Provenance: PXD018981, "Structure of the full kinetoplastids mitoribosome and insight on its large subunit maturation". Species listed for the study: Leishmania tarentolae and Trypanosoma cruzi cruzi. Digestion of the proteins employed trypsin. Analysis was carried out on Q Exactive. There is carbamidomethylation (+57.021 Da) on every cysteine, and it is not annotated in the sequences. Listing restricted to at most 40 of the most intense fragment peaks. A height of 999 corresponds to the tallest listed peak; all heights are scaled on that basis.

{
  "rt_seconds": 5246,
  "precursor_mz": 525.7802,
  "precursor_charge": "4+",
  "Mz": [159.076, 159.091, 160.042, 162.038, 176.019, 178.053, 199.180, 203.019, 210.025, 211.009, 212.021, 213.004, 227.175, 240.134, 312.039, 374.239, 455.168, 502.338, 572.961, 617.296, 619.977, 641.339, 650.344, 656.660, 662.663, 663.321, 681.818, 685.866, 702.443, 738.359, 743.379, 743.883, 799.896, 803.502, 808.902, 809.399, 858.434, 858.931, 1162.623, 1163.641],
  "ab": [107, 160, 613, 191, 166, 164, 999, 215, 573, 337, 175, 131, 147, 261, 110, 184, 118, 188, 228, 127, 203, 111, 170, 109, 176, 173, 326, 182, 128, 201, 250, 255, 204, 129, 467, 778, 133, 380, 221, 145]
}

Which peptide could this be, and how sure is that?
LIGTVMDAHTEETSIKGGLK
Estimated probability: 0.99

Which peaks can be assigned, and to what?
374.239 = y4, 502.338 = y5, 702.443 = y7, 803.502 = y8, 1162.623 = y11, 650.344 = y12^2, 685.866 = y13^2, 743.379 = y14^2, 808.902 = y15^2, 858.434 = y16^2, 227.175 = b2, 799.896 = b15^2, 641.339 = y12-18^2, 199.180 = a2, 455.168 = int(MDAH), 743.883 = y14^2 iso1, 809.399 = y15^2 iso1

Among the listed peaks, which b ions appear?
b2 and b15.